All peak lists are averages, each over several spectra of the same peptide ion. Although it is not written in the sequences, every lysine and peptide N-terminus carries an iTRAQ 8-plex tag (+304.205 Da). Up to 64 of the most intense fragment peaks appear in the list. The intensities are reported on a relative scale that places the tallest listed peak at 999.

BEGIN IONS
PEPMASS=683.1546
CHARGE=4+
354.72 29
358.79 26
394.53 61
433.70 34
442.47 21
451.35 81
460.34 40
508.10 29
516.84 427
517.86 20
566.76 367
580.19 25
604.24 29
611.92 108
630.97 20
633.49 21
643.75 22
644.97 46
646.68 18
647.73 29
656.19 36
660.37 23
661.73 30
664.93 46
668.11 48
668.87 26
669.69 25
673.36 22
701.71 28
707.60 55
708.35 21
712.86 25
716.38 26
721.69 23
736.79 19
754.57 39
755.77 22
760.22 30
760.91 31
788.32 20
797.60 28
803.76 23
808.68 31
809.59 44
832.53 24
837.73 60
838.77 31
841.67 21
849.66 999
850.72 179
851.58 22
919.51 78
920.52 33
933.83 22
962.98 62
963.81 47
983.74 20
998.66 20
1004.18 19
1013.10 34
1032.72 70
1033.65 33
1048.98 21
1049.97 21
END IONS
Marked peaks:
- y1, 451.35
- y9²⁺, 849.66
- y9³⁺, 566.76
- b4, 633.49
- b7, 919.51
- b8, 1032.72
- b8²⁺, 516.84
- b7 iso1, 920.52
- b8 iso1, 1033.65
Likeliest peptide: AGTVTANIPQAIEEFKK - very high
PTMs: only the fixed ones; Formula: C102[13C]21H205N30[15N]3O35; Cleavages seen: 4 of 16; Organism: Arabidopsis thaliana

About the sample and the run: The biological source of the sample is Arabidopsis thaliana. These are CID spectra. Expect fragment mass errors of up to 0.5 m/z.